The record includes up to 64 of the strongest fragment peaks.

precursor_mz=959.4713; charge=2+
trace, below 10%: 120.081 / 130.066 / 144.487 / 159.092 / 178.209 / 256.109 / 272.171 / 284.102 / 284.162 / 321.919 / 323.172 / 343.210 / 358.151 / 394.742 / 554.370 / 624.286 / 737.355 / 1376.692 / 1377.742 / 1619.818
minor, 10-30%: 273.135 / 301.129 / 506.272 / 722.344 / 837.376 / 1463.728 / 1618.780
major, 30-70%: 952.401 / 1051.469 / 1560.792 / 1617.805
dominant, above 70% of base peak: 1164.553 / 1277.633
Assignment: NWGPSVLLVDDTDYAPR
Est. probability: 0.99
Elemental formula: C86H128N22O28; Calculated mass: 1916.9268 Da; Error: +0.6 ppm; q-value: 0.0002; From protein: Large ribosomal subunit protein uL4m (LOC113497612, A0A7E5VXE2); Location: 204-220; Precursor neutral mass: 1916.928 Da; Stretches of unproven order: N1-W2, T12-D13, P16-R17
Fragment ions:
  272.17 y(2) +PR
  343.21 y(3) +A
  506.27 y(4) +Y
  722.34 y(6) +TD
  837.38 y(7) +D
  952.40 y(8) +D
  1051.47 y(9) +V
  1164.55 y(10) +L
  1277.63 y(11) +L
  1376.69 y(12) +V
  1463.73 y(13) +S
  1560.79 y(14) +P
  1617.81 y(15) +G
  301.13 b(2) +NW
  358.15 b(3) +G
  284.10 b(2)-NH3
  624.29 b(6)-NH3
  737.36 b(7)-NH3
  273.14 a(2)
  284.16 int(PSV)
  159.09 imm(W)

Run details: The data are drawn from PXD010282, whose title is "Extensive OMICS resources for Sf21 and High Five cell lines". Organisms in this study: Spodoptera frugiperda and Trichoplusia ni. Sample details: strain: High Five; material: cells; extract: tryptic peptides, high pH reversed-phase prefractionated; method: MaxQuant Andromeda peak list, HCD FTMS. Protein cleavage by trypsin. Fragment m/z values are singly charged equivalents where a charge could be assigned, and as recorded otherwise.